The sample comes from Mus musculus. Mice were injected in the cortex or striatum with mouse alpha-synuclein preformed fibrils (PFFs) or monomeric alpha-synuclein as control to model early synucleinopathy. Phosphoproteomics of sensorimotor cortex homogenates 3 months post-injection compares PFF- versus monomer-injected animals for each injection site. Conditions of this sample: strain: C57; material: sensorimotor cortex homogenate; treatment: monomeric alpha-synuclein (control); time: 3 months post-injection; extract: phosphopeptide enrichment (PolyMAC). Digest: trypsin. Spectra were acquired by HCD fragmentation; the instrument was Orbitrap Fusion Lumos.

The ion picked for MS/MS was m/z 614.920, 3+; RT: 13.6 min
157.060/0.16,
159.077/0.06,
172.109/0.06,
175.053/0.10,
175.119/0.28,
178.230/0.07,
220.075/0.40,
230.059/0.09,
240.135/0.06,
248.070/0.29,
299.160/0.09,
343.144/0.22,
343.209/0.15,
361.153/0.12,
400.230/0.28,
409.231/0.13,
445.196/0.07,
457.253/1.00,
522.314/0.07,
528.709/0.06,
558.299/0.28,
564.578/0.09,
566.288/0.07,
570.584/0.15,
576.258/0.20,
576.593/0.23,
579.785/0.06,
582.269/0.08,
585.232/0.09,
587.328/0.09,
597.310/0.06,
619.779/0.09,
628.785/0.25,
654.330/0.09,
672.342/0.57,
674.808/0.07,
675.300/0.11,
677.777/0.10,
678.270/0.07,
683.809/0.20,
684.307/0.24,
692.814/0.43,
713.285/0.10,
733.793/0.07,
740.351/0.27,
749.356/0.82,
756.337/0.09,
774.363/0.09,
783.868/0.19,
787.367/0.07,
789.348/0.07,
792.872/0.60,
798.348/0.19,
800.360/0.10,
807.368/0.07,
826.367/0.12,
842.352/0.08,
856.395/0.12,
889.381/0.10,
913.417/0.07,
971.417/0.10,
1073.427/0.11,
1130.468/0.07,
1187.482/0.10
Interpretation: C[Carbamidomethyl]SLQREDS[Phospho]DGGTGGPAR
Chance of being right: 0.99
Could also be: -
Elemental formula: C67H112N25O32PS | Calculated mass: 1841.7364 Da | Share of listed intensity explained: 67% | Bonds covered: 12 of 16 | Source protein: Tetratricopeptide repeat protein 9B (Ttc9b, Q9D6E4) | Protein positions: 219-235 | Organism: Mus musculus | Neutral mass: 1841.738 Da
Peak identities:
157.060/0.16 [unassigned],
159.077/0.06 [GT internal],
172.109/0.06 [y3(2+)],
175.053/0.10 [unassigned],
175.119/0.28 [y1],
178.230/0.07 [unassigned],
220.075/0.40 [a2],
230.059/0.09 [b2-18],
240.135/0.06 [unassigned],
248.070/0.29 [b2],
299.160/0.09 [y7-18(2+)],
343.144/0.22 [b3-18],
343.209/0.15 [y3],
361.153/0.12 [b3],
400.230/0.28 [y4],
409.231/0.13 [unassigned],
445.196/0.07 [b7(2+)],
457.253/1.00 [y5],
522.314/0.07 [unassigned],
528.709/0.06 [unassigned],
558.299/0.28 [y6],
564.578/0.09 [unassigned],
566.288/0.07 [unassigned],
570.584/0.15 [unassigned],
576.258/0.20 [unassigned],
576.593/0.23 [unassigned],
579.785/0.06 [unassigned],
582.269/0.08 [unassigned],
585.232/0.09 [unassigned],
587.328/0.09 [unassigned],
597.310/0.06 [y7-18],
619.779/0.09 [unassigned],
628.785/0.25 [y13-98(2+)],
654.330/0.09 [y8-18],
672.342/0.57 [y8],
674.808/0.07 [unassigned],
675.300/0.11 [unassigned],
677.777/0.10 [y13(2+)],
678.270/0.07 [unassigned],
683.809/0.20 [unassigned],
684.307/0.24 [unassigned],
692.814/0.43 [y14-98(2+)],
713.285/0.10 [unassigned],
733.793/0.07 [unassigned],
740.351/0.27 [unassigned],
749.356/0.82 [y15-98(2+)],
756.337/0.09 [b6-18],
774.363/0.09 [b6],
783.868/0.19 [unassigned],
787.367/0.07 [y9],
789.348/0.07 [y15-18(2+)],
792.872/0.60 [y16-98(2+)],
798.348/0.19 [y15(2+)],
800.360/0.10 [unassigned],
807.368/0.07 [unassigned],
826.367/0.12 [unassigned],
842.352/0.08 [unassigned],
856.395/0.12 [y10-98],
889.381/0.10 [b7],
913.417/0.07 [unassigned],
971.417/0.10 [y11-98],
1073.427/0.11 [b9-98],
1130.468/0.07 [b10-98],
1187.482/0.10 [b11-98]